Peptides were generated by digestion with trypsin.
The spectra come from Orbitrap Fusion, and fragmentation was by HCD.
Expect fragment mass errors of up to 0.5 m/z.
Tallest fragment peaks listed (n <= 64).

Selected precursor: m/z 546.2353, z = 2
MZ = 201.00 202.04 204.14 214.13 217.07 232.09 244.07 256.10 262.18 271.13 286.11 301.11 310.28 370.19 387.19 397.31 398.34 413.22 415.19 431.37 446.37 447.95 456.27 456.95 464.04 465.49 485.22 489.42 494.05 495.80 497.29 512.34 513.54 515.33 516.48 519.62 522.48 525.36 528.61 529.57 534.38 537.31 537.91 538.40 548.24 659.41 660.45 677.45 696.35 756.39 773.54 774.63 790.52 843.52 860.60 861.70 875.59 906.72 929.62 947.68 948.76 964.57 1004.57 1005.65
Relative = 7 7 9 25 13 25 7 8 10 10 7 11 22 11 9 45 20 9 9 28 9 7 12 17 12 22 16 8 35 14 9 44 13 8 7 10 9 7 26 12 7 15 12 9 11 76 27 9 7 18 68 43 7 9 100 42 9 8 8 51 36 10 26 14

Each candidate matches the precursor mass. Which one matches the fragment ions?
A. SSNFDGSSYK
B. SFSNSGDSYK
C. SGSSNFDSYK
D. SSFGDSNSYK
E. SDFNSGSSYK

C; SGSSNFDSYK.

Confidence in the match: 99%
Matched peaks:
- 204.14: a3
- 214.13: b3-H2O
- 232.09: b3
- 310.28: y2
- 397.31: y3
- 415.19: b5-H2O
- 512.34: y4
- 537.31: p-H2O++
- 659.41: y5
- 660.45: y5 M+1
- 677.45: b7-H2O
- 756.39: y6-NH3
- 773.54: y6
- 774.63: y6 M+1
- 860.60: y7
- 861.70: y7 M+1
- 929.62: y8-H2O
- 947.68: y8
- 948.76: y8 M+1
- 1004.57: y9
- 1005.65: y9 M+1